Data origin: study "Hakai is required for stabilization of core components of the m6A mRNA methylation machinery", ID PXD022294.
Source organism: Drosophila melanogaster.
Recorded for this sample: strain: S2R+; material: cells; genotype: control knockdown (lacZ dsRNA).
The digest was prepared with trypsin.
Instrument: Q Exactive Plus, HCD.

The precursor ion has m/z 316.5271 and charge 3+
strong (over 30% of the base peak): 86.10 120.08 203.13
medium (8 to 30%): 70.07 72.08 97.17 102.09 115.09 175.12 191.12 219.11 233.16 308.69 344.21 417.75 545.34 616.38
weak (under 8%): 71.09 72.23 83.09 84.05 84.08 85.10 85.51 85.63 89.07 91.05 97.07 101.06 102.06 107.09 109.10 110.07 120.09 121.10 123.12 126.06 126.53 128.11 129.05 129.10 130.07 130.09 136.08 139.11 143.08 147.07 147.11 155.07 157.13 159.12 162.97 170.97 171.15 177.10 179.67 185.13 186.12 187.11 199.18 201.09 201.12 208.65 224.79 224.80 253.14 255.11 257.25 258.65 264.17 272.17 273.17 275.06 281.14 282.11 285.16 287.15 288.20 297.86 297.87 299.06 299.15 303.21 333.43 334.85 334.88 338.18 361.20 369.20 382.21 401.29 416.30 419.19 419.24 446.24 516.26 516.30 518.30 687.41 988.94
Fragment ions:
- y1, 175.12
- y2, 303.21
- y3, 416.30
- y3(2+), 208.65
- y4, 545.34
- y4(2+), 273.17
- y5, 616.38
- y5(2+), 308.69
- y6, 687.41
- y6(2+), 344.21
- y7(2+), 417.75
- y4-H2O(2+), 264.17
- a2, 233.16
- int. AA-CO, 115.09
- int. AA, 143.08
- int. FA-CO, 191.12
- int. AE, 201.09
- int. FA, 219.11
- int. FAAE, 419.19
- imm. E-H2O, 84.05
- imm. K-NH3, 84.08
- imm. L/I, 86.10
- imm. E, 102.06
- imm. F, 120.08
Suggested sequence: LFAAELKR
Estimated confidence: very high, 99%
Mods: none
Molecular formula: C44H74N12O11
Calculated monoisotopic mass: 946.5600 Da
Bond coverage: 7 of 7
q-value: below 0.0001
Species: Drosophila melanogaster
Precursor neutral mass: 946.559 Da
Residues the ladder does not order: none